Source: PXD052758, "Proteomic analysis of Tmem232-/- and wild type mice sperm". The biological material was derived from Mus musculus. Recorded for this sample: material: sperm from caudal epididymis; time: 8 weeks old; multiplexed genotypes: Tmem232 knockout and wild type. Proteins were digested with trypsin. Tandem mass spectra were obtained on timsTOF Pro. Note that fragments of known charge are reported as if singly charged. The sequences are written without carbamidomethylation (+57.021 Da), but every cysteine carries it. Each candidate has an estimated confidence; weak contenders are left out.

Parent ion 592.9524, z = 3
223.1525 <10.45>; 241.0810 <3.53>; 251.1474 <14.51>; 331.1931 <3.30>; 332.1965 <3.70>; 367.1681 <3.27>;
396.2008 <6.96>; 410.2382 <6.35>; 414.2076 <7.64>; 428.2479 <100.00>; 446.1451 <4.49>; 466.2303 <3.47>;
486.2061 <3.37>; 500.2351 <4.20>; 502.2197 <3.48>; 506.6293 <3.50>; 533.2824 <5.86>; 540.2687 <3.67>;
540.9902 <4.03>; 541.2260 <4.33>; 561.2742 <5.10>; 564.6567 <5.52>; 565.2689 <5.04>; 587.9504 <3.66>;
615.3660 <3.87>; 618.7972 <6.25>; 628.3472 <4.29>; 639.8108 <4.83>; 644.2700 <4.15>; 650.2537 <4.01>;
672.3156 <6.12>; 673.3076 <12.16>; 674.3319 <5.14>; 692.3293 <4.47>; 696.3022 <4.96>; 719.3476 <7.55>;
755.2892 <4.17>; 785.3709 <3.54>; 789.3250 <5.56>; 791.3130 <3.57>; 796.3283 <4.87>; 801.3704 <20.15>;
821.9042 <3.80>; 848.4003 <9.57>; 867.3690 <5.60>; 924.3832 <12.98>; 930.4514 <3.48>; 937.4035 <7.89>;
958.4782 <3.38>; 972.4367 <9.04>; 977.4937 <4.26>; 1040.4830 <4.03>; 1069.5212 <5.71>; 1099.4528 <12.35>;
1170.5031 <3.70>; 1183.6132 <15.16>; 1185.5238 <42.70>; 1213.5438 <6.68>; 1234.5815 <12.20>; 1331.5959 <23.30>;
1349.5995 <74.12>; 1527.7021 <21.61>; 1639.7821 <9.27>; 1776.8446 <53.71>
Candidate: HLYFTGEKEEDPPSK
ID confidence: very high, 99%
Other contenders: none
Formula: C80H117N19O27
Monoisotopic mass: 1775.8366 Da
Mass error: -0.7 ppm
Bonds covered: 11 of 14
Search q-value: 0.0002
Species: Mus musculus
Measured neutral mass: 1775.835 Da
Order not fixed by the main ion series: T5-G6, P13-K15
Ions assigned:
223.1525 <10.45> a2; 241.0810 <3.53> none; 251.1474 <14.51> b2; 331.1931 <3.30> y3; 332.1965 <3.70> none; 367.1681 <3.27> none;
396.2008 <6.96> b3-H2O; 410.2382 <6.35> y4-H2O; 414.2076 <7.64> b3; 428.2479 <100.00> y4; 446.1451 <4.49> none; 466.2303 <3.47> none;
486.2061 <3.37> none; 500.2351 <4.20> none; 502.2197 <3.48> none; 506.6293 <3.50> none; 533.2824 <5.86> a4; 540.2687 <3.67> none;
540.9902 <4.03> none; 541.2260 <4.33> none; 561.2742 <5.10> b4; 564.6567 <5.52> none; 565.2689 <5.04> none; 587.9504 <3.66> none;
615.3660 <3.87> none; 618.7972 <6.25> none; 628.3472 <4.29> none; 639.8108 <4.83> none; 644.2700 <4.15> none; 650.2537 <4.01> none;
672.3156 <6.12> y6; 673.3076 <12.16> y12-H2O^2; 674.3319 <5.14> none; 692.3293 <4.47> none; 696.3022 <4.96> none; 719.3476 <7.55> b6;
755.2892 <4.17> none; 785.3709 <3.54> none; 789.3250 <5.56> none; 791.3130 <3.57> none; 796.3283 <4.87> none; 801.3704 <20.15> y7;
821.9042 <3.80> none; 848.4003 <9.57> b7; 867.3690 <5.60> none; 924.3832 <12.98> none; 930.4514 <3.48> none; 937.4035 <7.89> none;
958.4782 <3.38> b8-H2O; 972.4367 <9.04> none; 977.4937 <4.26> none; 1040.4830 <4.03> y9-H2O; 1069.5212 <5.71> none; 1099.4528 <12.35> none;
1170.5031 <3.70> none; 1183.6132 <15.16> none; 1185.5238 <42.70> none; 1213.5438 <6.68> none; 1234.5815 <12.20> b10; 1331.5959 <23.30> b11-H2O;
1349.5995 <74.12> b11; 1527.7021 <21.61> none; 1639.7821 <9.27> y14; 1776.8446 <53.71> p